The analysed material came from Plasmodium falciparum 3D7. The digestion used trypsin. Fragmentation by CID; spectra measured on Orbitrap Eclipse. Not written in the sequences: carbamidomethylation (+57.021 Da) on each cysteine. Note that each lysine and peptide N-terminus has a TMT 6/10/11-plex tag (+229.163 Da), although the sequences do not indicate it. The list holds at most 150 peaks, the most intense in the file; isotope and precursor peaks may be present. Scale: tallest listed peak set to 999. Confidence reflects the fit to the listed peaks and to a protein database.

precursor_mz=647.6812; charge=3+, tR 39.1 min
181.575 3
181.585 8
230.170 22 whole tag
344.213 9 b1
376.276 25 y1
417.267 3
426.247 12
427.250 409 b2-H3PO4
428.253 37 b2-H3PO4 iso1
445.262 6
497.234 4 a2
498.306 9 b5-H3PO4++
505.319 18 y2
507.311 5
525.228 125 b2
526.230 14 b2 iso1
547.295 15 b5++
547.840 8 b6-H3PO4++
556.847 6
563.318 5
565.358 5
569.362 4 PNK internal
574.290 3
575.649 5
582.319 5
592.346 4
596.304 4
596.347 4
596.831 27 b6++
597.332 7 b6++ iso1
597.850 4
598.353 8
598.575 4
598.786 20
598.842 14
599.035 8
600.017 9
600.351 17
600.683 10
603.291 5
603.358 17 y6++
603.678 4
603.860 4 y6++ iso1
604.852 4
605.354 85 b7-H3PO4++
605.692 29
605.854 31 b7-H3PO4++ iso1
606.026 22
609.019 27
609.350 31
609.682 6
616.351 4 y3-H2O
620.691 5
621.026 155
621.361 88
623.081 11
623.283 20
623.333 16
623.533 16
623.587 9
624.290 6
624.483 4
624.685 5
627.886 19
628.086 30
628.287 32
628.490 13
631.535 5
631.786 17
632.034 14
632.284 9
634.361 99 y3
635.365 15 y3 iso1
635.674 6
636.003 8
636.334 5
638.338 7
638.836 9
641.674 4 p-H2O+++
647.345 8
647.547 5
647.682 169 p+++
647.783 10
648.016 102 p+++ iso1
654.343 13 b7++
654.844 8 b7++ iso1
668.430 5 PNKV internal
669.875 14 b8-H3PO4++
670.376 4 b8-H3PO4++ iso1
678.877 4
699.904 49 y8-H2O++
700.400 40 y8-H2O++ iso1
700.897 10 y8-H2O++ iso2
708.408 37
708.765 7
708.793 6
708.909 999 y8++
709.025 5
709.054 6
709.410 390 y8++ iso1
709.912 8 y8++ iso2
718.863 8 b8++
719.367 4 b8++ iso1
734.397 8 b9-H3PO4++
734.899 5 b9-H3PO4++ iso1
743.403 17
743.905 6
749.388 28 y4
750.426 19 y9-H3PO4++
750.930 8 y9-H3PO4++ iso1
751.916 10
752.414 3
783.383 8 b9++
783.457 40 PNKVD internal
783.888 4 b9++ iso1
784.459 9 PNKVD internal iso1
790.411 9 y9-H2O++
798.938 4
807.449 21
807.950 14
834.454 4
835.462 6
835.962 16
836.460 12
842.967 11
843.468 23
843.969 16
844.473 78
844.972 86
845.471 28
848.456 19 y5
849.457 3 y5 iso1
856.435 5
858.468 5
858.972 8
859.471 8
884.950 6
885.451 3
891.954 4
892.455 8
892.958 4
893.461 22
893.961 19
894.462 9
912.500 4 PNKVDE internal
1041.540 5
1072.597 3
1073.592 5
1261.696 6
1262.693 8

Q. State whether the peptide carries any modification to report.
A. Yes, this peptide has phosphorylation on T2.

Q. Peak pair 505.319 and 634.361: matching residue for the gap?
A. Observed difference: 129.042. Matching residue: glutamate (E). Residue mass: 129.043.

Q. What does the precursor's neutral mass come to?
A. Neutral mass = 3 × (m/z − 1.00728) = 1940.022 Da.

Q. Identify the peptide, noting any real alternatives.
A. NT[Phospho]PNKVDEEK
Conf.: 99%
Alternative assignments: -

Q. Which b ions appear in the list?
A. b1, b2, b5, b6, b7, b8 and b9.

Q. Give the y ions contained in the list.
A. y1, y2, y3, y4, y5, y6 and y8.